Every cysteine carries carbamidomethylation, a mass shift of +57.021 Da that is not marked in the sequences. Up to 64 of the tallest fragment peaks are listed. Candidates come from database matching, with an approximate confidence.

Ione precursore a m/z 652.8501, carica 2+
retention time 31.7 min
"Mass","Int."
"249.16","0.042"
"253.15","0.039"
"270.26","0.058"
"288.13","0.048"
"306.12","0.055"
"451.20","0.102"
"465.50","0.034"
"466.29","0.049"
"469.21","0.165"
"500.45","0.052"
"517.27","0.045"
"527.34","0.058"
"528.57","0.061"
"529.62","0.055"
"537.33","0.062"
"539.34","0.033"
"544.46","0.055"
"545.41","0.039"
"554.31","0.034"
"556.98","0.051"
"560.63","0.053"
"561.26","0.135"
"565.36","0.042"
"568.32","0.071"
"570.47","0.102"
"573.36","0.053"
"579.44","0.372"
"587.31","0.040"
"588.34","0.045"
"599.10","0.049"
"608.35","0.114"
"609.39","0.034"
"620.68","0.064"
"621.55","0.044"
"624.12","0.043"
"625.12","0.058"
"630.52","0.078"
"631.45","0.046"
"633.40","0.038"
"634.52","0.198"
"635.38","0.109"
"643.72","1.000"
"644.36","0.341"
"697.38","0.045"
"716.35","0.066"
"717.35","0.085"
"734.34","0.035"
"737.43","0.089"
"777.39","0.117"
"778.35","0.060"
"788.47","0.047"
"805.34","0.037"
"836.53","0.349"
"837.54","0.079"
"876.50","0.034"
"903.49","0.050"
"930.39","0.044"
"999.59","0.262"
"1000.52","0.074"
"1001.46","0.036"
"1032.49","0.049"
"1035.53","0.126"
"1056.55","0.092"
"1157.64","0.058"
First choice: LRPVAAEVYGTE (99%)
Formula: C58H93N15O19 | Calculated monoisotopic mass: 1303.6772 Da | Precursor mass error: +6.5 ppm | Share of listed intensity explained: 57% | Backbone bonds with an ion: 9 of 11 | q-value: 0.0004 | Precursor neutral mass: 1303.686 Da | Specificity: one end was not made by the enzyme | Order not shown by the fragments: L1-R2, P3-V4
Assignments: 249.16 (y2); 253.15 (b2-NH3); 270.26 (b2); 288.13 (y3-H2O); 306.12 (y3); 451.20 (y4-H2O); 466.29 (b4); 469.21 (y4); 537.33 (b5); 568.32 (y5); 570.47 (b11-H2O++); 579.44 (b11++); 608.35 (b6); 609.39 (b6 isotope); 643.72 (parent-H2O++); 697.38 (y6); 737.43 (b7); 836.53 (b8); 837.54 (b8 isotope); 999.59 (b9); 1000.52 (b9 isotope); 1035.53 (y10); 1056.55 (b10); 1157.64 (b11)

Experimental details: Sample conditions: run type: standard; material: synthetic tryptic peptide pool. Data were collected with CID fragmentation on Orbitrap Fusion ETD. Fragment m/z values are accurate only to about 0.5. These are synthetic peptides, not a digest.